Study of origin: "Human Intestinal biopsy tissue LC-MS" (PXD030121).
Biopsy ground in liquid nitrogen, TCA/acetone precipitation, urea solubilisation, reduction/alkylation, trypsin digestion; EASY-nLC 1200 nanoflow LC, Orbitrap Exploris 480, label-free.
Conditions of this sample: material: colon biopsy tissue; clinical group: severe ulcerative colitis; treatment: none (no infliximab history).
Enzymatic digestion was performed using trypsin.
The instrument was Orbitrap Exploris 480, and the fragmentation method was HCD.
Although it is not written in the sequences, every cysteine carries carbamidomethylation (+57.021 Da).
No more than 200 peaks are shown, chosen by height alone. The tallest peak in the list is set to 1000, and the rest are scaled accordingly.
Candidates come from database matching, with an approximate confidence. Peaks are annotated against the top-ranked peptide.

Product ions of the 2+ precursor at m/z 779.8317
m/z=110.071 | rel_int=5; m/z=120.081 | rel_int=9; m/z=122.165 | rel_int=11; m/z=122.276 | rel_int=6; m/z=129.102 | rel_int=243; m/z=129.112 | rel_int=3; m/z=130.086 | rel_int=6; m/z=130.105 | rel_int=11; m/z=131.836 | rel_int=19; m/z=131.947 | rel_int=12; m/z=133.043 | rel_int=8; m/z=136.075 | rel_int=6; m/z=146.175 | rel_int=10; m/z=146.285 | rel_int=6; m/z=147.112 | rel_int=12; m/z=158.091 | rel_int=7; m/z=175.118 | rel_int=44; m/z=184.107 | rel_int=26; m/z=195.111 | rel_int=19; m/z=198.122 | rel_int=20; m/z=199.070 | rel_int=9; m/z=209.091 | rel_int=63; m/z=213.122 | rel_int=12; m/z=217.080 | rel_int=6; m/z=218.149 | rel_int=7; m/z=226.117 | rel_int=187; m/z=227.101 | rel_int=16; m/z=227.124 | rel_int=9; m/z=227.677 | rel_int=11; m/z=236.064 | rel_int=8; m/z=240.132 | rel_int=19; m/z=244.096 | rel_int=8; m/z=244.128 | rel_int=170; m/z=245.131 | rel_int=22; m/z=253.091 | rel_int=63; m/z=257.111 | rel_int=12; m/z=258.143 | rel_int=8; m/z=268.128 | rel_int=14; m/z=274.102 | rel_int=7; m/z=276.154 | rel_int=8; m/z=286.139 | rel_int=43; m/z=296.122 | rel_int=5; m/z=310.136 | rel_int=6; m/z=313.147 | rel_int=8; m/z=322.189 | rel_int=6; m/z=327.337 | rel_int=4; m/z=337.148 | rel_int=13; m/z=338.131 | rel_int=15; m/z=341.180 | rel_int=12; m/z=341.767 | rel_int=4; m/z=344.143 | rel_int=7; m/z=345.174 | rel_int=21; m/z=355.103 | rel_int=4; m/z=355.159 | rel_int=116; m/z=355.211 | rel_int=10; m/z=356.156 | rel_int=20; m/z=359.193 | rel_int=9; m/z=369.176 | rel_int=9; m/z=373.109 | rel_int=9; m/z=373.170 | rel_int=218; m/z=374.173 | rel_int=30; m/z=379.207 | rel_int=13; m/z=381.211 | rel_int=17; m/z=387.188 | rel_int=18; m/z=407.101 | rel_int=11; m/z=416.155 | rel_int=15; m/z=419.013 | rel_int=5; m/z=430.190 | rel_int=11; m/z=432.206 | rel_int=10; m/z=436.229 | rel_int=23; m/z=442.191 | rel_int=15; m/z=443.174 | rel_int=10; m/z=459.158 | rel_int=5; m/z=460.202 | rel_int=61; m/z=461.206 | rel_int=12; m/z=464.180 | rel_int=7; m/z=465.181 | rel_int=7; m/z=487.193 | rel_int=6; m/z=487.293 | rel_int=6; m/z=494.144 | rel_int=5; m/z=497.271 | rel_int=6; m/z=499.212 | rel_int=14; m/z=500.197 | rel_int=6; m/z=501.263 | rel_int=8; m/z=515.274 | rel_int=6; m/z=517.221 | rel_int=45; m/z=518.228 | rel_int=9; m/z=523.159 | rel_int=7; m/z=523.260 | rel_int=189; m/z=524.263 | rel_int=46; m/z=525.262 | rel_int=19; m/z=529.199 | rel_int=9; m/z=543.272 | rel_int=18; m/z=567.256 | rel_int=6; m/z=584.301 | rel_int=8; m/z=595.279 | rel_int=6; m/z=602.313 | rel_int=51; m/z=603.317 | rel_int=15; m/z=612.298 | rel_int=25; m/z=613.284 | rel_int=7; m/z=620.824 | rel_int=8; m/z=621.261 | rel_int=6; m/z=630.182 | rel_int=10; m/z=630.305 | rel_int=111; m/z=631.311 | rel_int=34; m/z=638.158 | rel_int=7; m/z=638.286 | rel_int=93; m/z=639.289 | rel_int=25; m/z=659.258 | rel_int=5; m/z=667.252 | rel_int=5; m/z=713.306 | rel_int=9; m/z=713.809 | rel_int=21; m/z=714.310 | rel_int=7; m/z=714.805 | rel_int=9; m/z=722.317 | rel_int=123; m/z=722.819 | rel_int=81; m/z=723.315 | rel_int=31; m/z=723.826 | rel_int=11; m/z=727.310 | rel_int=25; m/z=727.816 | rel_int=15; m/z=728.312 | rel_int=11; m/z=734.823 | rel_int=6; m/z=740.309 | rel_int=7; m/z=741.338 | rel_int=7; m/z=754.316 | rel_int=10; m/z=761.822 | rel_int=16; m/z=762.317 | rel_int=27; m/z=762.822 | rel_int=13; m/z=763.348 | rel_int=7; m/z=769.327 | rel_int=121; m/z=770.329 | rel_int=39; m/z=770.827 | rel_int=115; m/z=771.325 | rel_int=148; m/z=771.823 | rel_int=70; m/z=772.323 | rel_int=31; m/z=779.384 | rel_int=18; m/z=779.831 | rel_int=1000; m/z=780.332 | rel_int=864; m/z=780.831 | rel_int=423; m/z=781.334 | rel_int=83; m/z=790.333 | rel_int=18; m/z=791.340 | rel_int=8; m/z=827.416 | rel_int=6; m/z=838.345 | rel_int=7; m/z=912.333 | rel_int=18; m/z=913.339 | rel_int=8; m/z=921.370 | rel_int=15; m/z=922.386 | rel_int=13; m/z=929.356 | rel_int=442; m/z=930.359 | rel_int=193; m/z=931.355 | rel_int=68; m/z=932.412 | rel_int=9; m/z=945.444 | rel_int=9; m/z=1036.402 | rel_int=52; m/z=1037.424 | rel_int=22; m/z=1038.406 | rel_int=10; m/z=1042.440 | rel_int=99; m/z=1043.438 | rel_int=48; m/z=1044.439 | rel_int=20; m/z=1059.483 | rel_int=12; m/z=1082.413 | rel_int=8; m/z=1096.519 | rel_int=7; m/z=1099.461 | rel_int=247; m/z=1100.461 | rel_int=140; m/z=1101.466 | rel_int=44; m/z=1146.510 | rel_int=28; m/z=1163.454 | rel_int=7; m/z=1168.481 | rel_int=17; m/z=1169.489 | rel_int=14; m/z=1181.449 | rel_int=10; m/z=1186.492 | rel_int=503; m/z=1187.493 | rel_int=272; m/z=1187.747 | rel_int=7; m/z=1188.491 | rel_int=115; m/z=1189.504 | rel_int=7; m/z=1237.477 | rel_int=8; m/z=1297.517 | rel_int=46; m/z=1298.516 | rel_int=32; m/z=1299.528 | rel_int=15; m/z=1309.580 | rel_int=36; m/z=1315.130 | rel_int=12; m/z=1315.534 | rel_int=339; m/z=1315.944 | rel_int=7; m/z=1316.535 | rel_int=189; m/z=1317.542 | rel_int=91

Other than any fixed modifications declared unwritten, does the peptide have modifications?
The answer is no.

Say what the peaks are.
y1 +R 175.118, y2 +F 322.189, y3 +G 379.207, y4 +G 436.229, y5 +S 523.260, y6 +D 638.286, y7 +M 769.327, y8 +C 929.356, y9 +I 1042.440, y10 +G 1099.461, y11 +S 1186.492, y12 +E 1315.534, y13^2+ +K 722.317, b2 +DK 244.128, b3 +E 373.170, b4 +S 460.202, b5 +G 517.221, b6 +I 630.305, b7 +C 790.333, b8 +M 921.370, b9 +D 1036.402, b12 +SGG 1237.477, y1-NH3 158.091, y6-NH3 621.261, y8-NH3 912.333, y11-H2O 1168.481, y12-H2O 1297.517, y13-H2O^2+ 713.306, y13-NH3^2+ 713.809, b2-H2O 226.117, b2-NH3 227.101, b3-H2O 355.159, b4-H2O 442.191, b4-NH3 443.174, b5-H2O 499.212, b5-NH3 500.197, b6-H2O 612.298, b6-NH3 613.284, a3 345.174, a4 432.206, a6 602.313, parent-H2O^2+ 770.827, parent-NH3^2+ 771.325, parent^2+ 779.831, int. ES-H2O 199.070, int. ES 217.080, int. KE-H2O 240.132, int. KE 258.143, int. ESG 274.102, int. ESGI 387.188, int. CMD 407.101, imm. F 120.081, imm. R 129.112, imm. C(cam) 133.043, b2 13C 245.131, b3 13C 374.173, b4 13C 461.206, b5 13C 518.228, y5 13C 524.263, y5 13C2 525.262, a6 13C 603.317, b6 13C 631.311, y6 13C 639.289, y13-NH3^2+ 13C 714.310, y13^2+ 13C 722.819, y13^2+ 13C2 723.315, y7 13C 770.329, parent-NH3^2+ 13C 771.823, parent-NH3^2+ 13C2 772.323, parent^2+ 13C 780.332, parent^2+ 13C2 780.831, parent^2+ 13C3 781.334, b7 13C 791.340, y8-NH3 13C 913.339, y8 13C 930.359, y8 13C2 931.355, y9 13C 1043.438, y9 13C2 1044.439, y10 13C 1100.461, y10 13C2 1101.466, y11-H2O 13C 1169.489, y11 13C 1187.493, y11 13C2 1188.491, y11 13C3 1189.504, y12-H2O 13C 1298.516, y12-H2O 13C2 1299.528, y12 13C 1316.535, y12 13C2 1317.542

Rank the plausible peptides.
DKESGICMDSGGFR - 0.99

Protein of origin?
Secernin-2 (SCRN2, Q96FV2), residues 271 to 284.

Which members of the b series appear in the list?
b2, b3, b4, b5, b6, b7, b8, b9 and b12.